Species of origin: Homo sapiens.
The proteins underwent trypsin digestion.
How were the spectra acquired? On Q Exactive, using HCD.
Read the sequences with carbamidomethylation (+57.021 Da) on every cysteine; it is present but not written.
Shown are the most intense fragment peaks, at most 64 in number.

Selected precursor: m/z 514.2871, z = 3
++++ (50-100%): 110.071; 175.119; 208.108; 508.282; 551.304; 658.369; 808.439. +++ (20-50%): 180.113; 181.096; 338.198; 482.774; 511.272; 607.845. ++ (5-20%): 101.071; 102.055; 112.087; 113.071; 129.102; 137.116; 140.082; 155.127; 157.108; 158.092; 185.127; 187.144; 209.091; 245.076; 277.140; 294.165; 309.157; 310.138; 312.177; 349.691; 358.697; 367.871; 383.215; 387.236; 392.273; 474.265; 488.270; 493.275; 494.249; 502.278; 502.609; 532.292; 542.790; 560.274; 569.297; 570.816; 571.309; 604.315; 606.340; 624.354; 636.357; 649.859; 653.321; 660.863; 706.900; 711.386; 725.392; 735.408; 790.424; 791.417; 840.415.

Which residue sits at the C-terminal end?
Arginine (R)

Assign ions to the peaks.
175.119 y1
312.177 y2
383.215 y3
511.272 y4
624.354 y5
711.386 y6
808.439 y7
482.774 y8(2+)
551.304 y9(2+)
607.845 y10(2+)
658.369 y11(2+)
706.900 y12(2+)
157.108 y1-H2O
158.092 y1-NH3
294.165 y2-H2O
494.249 y4-NH3
790.424 y7-H2O
791.417 y7-NH3
474.265 y8-NH3(2+)
542.790 y9-NH3(2+)
649.859 y11-NH3(2+)
208.108 b2-H2O
209.091 b2-NH3
309.157 b3-H2O
310.138 b3-NH3
358.697 b6-NH3(2+)
570.816 b10-H2O(2+)
571.309 b10-NH3(2+)
606.340 b11-H2O(2+)
101.071 a1
508.282 prec-H2O(3+)
110.071 imm. H
112.087 imm. R-NH3

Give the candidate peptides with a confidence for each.
QPTLHRPSIQAHR
P(correct): 0.99
Could also be: n/a